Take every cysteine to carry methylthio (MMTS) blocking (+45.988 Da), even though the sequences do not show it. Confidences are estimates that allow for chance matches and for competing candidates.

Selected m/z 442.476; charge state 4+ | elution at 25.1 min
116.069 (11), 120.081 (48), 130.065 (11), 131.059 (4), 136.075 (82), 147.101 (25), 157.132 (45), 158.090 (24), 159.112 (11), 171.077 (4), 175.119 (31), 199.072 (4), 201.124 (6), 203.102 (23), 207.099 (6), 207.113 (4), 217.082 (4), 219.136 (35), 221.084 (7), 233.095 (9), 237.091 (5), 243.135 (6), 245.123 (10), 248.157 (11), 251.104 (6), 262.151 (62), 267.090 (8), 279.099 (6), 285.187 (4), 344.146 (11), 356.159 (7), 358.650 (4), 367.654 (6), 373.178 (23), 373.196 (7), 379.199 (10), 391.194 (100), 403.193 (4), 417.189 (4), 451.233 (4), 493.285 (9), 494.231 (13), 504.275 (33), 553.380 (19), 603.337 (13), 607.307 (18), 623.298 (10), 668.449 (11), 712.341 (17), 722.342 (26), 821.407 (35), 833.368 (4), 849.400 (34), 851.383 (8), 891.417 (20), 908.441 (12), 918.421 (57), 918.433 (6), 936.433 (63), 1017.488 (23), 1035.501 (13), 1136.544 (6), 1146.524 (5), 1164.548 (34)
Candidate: AIEHFNHSVEVIESR - 99%
Mods: none
Chemical formula: C77H119N23O25
Explained intensity: 55%
Bond coverage: 10 of 14
Precursor neutral mass: 1765.875 Da
Matched peaks:
ion	m/z
y1	175.12
y2	262.15
y3	391.19
y4	504.28
b4	451.23
b6	712.34
b7	849.40
b8	936.43
b9	1035.50
b10	1164.55
y2-17	245.12
b8-18	918.42
b9-18	1017.49
b10-18	1146.52
b11-18^2	623.30
a2	157.13
a7	821.41
a8	908.44
a10	1136.54
internal ES-18	199.07
internal ES	217.08
internal IE	243.14
imm(F)	120.08

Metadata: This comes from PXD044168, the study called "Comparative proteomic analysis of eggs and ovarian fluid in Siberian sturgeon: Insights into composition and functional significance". Sample origin: Acipenser baerii. Egg proteins extracted in urea/CHAPS lysis buffer; FASP digestion with TCEP/MMTS and trypsin; Evosep One 88 min gradient on C18 AQ column; Orbitrap Exploris 480 data-dependent acquisition, top 40, HCD NCE 30%. The protease used was trypsin. For these measurements the instrument was Orbitrap Exploris 480.